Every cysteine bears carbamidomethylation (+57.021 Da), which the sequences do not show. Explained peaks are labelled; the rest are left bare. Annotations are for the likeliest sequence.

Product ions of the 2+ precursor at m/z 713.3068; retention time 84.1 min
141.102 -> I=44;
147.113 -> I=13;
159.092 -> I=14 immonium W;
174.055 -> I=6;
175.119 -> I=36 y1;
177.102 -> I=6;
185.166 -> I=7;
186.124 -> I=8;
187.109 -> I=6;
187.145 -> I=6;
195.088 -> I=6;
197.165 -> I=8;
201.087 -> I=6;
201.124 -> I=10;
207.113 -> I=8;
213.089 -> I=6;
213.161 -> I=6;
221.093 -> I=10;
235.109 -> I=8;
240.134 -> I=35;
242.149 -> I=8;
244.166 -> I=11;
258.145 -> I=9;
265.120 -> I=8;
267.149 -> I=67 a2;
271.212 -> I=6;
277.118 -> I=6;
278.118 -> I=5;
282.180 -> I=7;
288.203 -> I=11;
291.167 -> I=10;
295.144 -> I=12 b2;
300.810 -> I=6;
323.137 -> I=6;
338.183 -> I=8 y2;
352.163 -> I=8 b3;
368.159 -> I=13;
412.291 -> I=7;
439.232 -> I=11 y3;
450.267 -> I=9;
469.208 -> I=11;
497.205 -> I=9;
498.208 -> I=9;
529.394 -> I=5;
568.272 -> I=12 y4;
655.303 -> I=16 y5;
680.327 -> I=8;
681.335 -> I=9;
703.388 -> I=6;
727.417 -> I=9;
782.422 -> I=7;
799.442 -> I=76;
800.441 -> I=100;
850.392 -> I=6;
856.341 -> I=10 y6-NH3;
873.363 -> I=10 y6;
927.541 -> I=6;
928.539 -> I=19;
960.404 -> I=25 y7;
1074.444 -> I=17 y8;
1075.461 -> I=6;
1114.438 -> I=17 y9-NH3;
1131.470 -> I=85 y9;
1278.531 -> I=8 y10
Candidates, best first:
1. FFGNSW[+31.9898]SETYR: probable, 90%
Share of listed intensity explained: 37% | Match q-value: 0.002 | Protein match: Aflatoxin B1 aldehyde reductase member 2 (Akr7a2, Q8CG45) | Observed mass: 1424.599 Da

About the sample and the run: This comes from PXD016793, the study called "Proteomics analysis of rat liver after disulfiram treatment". Organism(s): Rattus norvegicus. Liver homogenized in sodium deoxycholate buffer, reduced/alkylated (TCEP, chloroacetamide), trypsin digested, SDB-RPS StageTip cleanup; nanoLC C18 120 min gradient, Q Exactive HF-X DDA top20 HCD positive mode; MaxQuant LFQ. The sample: strain: Sprague-Dawley; material: liver; treatment: none (standard diet alone); dose: 0 mg/kg body weight; medium: standard diet; time: 12 weeks. For digestion, trypsin was used. Note that fragmentation was by HCD.